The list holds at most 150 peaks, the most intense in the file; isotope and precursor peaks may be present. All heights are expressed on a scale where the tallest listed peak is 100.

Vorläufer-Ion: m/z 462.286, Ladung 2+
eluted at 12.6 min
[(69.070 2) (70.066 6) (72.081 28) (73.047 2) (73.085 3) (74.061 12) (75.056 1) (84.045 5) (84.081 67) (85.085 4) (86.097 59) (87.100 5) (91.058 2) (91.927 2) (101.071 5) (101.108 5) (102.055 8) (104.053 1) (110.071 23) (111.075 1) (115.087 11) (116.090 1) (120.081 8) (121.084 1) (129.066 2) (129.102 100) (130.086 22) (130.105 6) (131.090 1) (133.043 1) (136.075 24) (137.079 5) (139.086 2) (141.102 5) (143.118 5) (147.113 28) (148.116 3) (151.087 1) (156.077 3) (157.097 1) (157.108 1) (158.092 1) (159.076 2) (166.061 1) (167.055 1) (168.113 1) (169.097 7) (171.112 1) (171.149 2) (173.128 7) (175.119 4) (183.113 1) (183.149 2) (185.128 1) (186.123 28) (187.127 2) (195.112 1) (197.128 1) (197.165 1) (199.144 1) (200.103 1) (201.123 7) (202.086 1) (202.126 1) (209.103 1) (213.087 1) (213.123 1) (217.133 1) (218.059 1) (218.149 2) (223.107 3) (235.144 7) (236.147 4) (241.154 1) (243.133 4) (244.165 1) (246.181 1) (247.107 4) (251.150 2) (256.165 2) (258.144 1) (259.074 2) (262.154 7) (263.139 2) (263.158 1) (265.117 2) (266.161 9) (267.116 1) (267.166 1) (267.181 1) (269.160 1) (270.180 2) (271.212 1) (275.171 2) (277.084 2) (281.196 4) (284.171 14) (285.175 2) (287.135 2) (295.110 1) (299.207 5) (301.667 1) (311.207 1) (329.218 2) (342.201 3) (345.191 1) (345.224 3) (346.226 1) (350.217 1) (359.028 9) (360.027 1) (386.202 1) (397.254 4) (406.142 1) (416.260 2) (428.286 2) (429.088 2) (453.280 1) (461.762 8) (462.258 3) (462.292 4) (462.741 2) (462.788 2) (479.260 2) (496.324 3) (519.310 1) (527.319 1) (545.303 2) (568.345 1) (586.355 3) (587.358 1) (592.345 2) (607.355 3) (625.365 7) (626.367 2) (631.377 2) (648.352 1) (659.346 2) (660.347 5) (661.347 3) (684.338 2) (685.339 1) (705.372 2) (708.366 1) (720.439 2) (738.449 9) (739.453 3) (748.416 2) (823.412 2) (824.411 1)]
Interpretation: GKIEVIHK, almost certain, 99%
Formula: C42H74N12O11; Intensity explained: 63%; Bond coverage: 6 of 7; Protein match: Malic protein NAD-binding protein (Cthe_0344, A3DCA3); Location: 16-23; Protein's organism: Acetivibrio thermocellus
Fragment annotation:
129.102	y1-18
84.081	immonium K-17
86.097	immonium L/I
147.113	y1
72.081	immonium V
186.123	b2
110.071	immonium H
130.086	y1-17
284.171	y2
266.161	y2-18
738.449	y6
102.055	immonium E
169.097	b2-17
625.365	y5
130.105	y1-18 iso1
84.045	immonium E-18
87.100	immonium L/I iso1
101.108	immonium K
299.207	b3
281.196	b3-18
397.254	y3
85.085	immonium K-17 iso1
148.116	y1 iso1
342.201	internal-IEV
739.453	y6 iso1
73.085	immonium V iso1
496.324	y4
607.355	y5-18
626.367	y5 iso1
479.260	internal-EVIH
187.127	b2 iso1
720.439	y6-18
285.175	y2 iso1
271.212	a3
168.113	b2-18
453.280	parent-18^2+
131.090	y1-17 iso1
527.319	b5
111.075	immonium H iso1
267.166	y2-18 iso1
350.217	internal-VIH

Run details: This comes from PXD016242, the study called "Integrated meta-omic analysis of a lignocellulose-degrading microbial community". Conditions of this sample: organism: SEM1b microbial consortium (Ruminiclostridium thermocellum, Coprothermobacter proteolyticus, Methanothermobacter thermautotrophicus and others); material: cells from culture; medium: spruce cellulose medium; time: 13 h. Proteins were subjected to digestion with trypsin. MS/MS on Q Exactive, fragmentation by HCD.